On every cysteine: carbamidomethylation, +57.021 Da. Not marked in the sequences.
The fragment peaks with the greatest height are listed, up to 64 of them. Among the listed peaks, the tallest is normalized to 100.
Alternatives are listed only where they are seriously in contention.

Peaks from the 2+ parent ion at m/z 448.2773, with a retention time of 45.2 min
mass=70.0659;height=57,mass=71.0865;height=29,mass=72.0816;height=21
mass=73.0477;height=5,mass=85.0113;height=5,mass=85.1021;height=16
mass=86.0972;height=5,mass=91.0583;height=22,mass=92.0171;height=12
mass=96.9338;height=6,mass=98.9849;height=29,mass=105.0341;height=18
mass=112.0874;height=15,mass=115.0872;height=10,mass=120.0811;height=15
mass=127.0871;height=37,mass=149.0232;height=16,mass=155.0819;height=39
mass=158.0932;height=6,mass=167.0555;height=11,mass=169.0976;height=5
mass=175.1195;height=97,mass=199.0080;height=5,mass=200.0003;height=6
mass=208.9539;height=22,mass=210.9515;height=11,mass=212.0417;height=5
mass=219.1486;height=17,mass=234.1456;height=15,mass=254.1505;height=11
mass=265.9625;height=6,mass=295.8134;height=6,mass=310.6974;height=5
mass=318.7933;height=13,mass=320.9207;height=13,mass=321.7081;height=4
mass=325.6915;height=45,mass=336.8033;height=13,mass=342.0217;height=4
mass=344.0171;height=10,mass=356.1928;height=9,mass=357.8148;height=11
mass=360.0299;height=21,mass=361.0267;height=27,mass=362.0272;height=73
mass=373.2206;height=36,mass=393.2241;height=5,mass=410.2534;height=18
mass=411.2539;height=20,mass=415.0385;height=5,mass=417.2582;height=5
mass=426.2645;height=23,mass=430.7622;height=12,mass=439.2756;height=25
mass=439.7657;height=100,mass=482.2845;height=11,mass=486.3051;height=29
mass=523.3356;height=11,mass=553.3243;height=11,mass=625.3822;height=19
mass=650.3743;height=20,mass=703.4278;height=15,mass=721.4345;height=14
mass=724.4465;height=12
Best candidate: GPVRLPTR (99%)
PTMs: none; Monoisotopic mass: 894.5399 Da; Precursor mass error: +0.1 ppm; Bond coverage: 6 of 7; Neutral mass: 894.540 Da
Ion assignments: y1 (175.1195); y3 (373.2206); y4 (486.3051); y5++ (321.7081); b2 (155.0819); b3 (254.1505); b4 (410.2534); b5 (523.3356); b6++ (310.6974); b7 (721.4345); y1-NH3 (158.0932); y3-NH3 (356.1928); y5-NH3 (625.3822); y6-NH3 (724.4465); y7-NH3++ (411.2539); b4-NH3 (393.2241); b7-H2O (703.4278); a2 (127.0871); parent-H2O++ (439.2756); parent-NH3++ (439.7657); imm(P) (70.0659); imm(V) (72.0816); imm(L/I) (86.0972); imm(R-NH3) (112.0874)

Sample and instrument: The study's record names Leishmania tarentolae and Trypanosoma cruzi strain CL Brener. The proteins underwent trypsin digestion. MS used: Q Exactive.